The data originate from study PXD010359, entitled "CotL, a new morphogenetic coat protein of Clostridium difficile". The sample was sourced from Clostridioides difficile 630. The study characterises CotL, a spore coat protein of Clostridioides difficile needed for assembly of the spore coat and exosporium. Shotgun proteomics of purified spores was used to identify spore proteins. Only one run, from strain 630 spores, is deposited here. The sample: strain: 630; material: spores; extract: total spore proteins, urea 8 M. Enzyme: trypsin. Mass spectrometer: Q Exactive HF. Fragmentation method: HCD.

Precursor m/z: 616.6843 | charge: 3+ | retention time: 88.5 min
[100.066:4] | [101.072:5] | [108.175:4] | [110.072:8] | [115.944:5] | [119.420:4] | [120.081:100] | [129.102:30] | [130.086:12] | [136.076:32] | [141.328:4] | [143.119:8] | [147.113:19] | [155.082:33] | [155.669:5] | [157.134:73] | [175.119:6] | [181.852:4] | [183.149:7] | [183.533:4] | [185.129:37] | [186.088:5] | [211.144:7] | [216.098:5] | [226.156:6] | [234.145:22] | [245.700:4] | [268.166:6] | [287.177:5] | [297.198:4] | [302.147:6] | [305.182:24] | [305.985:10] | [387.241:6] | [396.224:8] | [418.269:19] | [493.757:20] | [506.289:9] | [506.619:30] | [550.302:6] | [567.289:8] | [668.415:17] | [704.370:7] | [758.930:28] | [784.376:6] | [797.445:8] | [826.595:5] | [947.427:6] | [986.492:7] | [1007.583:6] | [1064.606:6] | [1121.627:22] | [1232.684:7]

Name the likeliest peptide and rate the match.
{"AIFPGIQGGPLEHIIASK": "near certain, 99%"}

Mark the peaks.
147.113 y1, 234.145 y2, 305.182 y3, 418.269 y4, 668.415 y6, 797.445 y7, 1007.583 y9, 1064.606 y10, 1121.627 y11, 758.930 y15++, 506.289 y15+++, 185.129 b2, 129.102 y1-H2O, 130.086 y1-NH3, 287.177 y3-H2O, 1232.684 y12-NH3, 157.134 a2, 155.082 internal-PG, 183.149 internal-PL-CO, 186.088 internal-QG, 211.144 internal-PL, 268.166 internal-PGI, 396.224 internal-PGIQ, 101.072 Q immonium, 110.072 H immonium, 120.081 F immonium